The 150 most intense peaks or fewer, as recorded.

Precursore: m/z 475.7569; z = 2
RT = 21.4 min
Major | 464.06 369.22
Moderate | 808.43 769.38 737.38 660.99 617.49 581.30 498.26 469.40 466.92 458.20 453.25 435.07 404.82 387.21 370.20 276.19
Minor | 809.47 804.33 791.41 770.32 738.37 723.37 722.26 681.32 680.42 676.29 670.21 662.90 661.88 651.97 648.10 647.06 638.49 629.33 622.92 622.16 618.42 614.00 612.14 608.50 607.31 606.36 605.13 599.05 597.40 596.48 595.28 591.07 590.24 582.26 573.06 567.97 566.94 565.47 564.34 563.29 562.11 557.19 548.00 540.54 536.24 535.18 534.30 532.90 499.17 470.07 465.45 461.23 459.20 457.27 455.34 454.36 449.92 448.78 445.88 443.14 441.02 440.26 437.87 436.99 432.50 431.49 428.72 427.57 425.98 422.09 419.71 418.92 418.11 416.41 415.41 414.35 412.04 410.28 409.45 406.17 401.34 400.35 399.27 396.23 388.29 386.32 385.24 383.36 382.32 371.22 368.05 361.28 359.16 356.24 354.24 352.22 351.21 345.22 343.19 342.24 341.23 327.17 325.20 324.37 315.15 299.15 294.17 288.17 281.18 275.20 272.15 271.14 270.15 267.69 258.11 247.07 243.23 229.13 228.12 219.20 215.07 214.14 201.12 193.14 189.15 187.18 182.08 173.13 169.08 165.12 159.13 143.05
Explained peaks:
mz,ion
356.24,y3 +HSL
453.25,y4 +P
581.30,y5 +Q
680.42,y6 +V
737.38,y7 +G
369.22,y7++
808.43,y8 +A
404.82,y8++
214.14,b3 +AAA
271.14,b4 +G
498.26,b6 +VQ
201.12,y2-H2O
563.29,y5-H2O
342.24,a5
466.92,p-H2O++
454.36,y4 M+1
499.17,b6 M+1
582.26,y5 M+1
681.32,y6 M+1
738.37,y7 M+1
809.47,y8 M+1
Rank 1: AAAGVQPHSL
Match probability: 99%
PTMs: none
Elemental formula: C41H67N13O13
Theoretical neutral mass: 949.4981 Da
Precursor error: +1.2 ppm
Intensity explained: 34%
Bond coverage: 6 of 9
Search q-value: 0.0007
From protein: Monocyte differentiation antigen CD14 (CD14, P08571)
Position in protein: 245-254
Species: Homo sapiens
Residues the ladder does not order: H8-L10

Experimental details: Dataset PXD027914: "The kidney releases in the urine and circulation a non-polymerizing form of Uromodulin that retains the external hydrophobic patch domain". Sample from Homo sapiens. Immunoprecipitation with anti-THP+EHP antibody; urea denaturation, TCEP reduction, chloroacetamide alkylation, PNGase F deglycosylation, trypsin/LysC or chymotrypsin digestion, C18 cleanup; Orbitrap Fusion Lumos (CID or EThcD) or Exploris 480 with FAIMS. Sample conditions: method: Orbitrap Fusion Lumos, chymotrypsin digest, CID. The digesting enzyme was chymotrypsin. Acquired with CID fragmentation. Expect fragment mass errors of up to 0.5 m/z.